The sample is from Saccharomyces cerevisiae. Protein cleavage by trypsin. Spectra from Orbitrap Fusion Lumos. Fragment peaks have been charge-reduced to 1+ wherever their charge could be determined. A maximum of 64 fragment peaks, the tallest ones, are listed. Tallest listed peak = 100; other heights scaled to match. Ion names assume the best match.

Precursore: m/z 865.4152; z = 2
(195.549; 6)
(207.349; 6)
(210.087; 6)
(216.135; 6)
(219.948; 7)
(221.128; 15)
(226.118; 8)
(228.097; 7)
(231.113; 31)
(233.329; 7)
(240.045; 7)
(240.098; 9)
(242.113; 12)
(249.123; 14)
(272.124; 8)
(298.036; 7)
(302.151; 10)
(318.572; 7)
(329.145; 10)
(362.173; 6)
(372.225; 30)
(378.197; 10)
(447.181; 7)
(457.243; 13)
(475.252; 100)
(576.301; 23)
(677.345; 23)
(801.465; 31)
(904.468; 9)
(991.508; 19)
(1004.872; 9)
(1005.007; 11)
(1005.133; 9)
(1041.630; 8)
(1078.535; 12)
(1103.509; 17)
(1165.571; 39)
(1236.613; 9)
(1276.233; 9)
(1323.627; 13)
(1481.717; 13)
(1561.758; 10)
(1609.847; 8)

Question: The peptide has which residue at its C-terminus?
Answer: Lysine, i.e. K.

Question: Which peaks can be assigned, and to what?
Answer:
y4: 378.197
y5: 475.252
y6: 576.301
y7: 677.345
y9: 904.468
y10: 991.508
y11: 1078.535
y12: 1165.571
y13: 1236.613
y14: 1323.627
y16: 1481.717
b2: 249.123
y2-H2O: 216.135
y5-H2O: 457.243
b2-H2O: 231.113
b3-H2O: 302.151
a2: 221.128
int(PGS): 242.113
int(PGSS): 329.145

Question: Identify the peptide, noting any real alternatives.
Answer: FTASSASSSNLTTPGSSK [0.99]

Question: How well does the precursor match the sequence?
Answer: The error is -0.4 ppm, given a calculated m/z of 865.4156.

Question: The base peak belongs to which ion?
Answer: Assignment for m/z 475.252: y5, i.e. the last 5 residues (PGSSK), charge 1+.